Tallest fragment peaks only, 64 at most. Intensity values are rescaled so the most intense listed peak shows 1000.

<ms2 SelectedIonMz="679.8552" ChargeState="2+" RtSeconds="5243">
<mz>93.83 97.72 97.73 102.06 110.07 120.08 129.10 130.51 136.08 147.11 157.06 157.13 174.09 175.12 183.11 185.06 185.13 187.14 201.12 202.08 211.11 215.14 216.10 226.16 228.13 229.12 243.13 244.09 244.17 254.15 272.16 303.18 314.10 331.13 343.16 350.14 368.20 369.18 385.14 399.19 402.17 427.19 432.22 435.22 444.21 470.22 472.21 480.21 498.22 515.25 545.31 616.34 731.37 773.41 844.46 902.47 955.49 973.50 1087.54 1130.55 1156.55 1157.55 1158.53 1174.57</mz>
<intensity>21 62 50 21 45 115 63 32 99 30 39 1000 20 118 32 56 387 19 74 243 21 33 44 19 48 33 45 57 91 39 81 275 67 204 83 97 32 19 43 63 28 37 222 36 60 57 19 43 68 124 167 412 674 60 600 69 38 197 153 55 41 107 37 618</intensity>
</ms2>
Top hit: AISNELDALEQR (99%)
Mods: none; Share of listed intensity explained: 80%; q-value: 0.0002; Protein: phosphoenolpyruvate carboxykinase (GTP) (NEMVEDRAFT_v1g166171, A7S417); Protein positions: 611-622
Peak assignments: 175.12 (y1 +R), 303.18 (y2 +Q), 432.22 (y3 +E), 545.31 (y4 +L), 616.34 (y5 +A), 731.37 (y6 +D), 844.46 (y7 +L), 973.50 (y8 +E), 1087.54 (y9 +N), 1174.57 (y10 +S), 185.13 (b2 +AI), 272.16 (b3 +S), 515.25 (b5 +NE), 955.49 (y8-H2O), 1157.55 (y10-NH3), 254.15 (b3-H2O), 368.20 (b4-H2O), 369.18 (b4-NH3), 498.22 (b5-NH3), 157.13 (a2), 244.17 (a3), 174.09 (internal-SN-CO), 183.11 (internal-IS-H2O), 201.12 (internal-IS), 202.08 (internal-SN), 215.14 (internal-EL-CO), 216.10 (internal-NE-CO), 229.12 (internal-LD), 243.13 (internal-EL), 244.09 (internal-NE), 331.13 (internal-SNE), 444.21 (internal-ISNE), 472.21 (internal-NELD), 102.06 (imm E)

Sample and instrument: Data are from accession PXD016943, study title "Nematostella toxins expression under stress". The sample derives from Nematostella vectensis. Experimental condition: material: whole polyps (3 females pooled); strain: North Carolina population; treatment: control (20 °C, normal conditions). Peptides were produced with trypsin as the protease. Instrument: Q Exactive; fragmentation: HCD.